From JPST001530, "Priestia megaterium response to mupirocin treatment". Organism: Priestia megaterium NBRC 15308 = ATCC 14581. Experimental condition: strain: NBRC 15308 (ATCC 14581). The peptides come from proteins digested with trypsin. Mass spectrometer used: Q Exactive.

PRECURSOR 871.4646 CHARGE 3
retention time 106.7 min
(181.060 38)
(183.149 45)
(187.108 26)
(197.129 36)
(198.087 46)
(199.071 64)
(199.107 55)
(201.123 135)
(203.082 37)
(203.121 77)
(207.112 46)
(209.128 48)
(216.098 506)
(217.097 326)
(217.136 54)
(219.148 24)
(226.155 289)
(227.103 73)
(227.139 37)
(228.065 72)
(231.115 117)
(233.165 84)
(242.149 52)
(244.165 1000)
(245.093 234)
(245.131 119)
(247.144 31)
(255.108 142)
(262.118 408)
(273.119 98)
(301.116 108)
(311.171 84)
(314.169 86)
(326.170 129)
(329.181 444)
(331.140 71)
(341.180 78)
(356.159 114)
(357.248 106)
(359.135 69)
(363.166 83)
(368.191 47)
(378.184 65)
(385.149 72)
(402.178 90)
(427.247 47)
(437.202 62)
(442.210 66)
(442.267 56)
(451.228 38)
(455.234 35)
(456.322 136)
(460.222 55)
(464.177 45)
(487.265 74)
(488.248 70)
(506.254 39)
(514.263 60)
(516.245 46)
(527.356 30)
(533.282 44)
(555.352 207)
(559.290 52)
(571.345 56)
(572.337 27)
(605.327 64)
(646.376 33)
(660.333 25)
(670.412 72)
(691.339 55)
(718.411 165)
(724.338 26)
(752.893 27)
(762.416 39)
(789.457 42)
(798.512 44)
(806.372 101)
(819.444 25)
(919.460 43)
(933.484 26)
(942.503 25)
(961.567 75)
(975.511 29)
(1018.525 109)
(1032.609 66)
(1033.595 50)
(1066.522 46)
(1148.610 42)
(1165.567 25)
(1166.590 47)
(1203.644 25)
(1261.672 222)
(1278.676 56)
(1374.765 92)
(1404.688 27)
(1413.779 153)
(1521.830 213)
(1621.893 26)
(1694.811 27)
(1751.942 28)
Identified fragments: 244.165 y2 +PK, 357.248 y3 +L, 456.322 y4 +V, 571.345 y5 +D, 670.412 y6 +V, 798.512 y7 +K, 961.567 y8 +Y, 1032.609 y9 +A, 1261.672 y11 +ND, 1374.765 y12 +I, 1521.830 y13 +F, 1751.942 y15 +MV, 262.118 b2 +FN, 363.166 b3 +T, 226.155 y2-H2O, 227.139 y2-NH3, 245.093 b2-NH3, 402.178 b4-H2O, 516.245 b5-NH3, 255.108 internal-NTG-H2O, 273.119 internal-NTG, 301.116 internal-NDA, 311.171 internal-ISQ-H2O, 314.169 internal-VDV, 329.181 internal-ISQ, 378.184 internal-MVF, 442.267 internal-ISQL, 460.222 internal-SQLM, 464.177 internal-NDAY
Ranked matches:
- FNTGISQLMVFINDAYKVDVLPK: almost certain, 99%
Theoretical neutral mass: 2611.3720 Da
Mass error: -0.0 ppm
Bond coverage: 14 of 22
Protein's organism: Priestia megaterium
Neutral mass: 2611.372 Da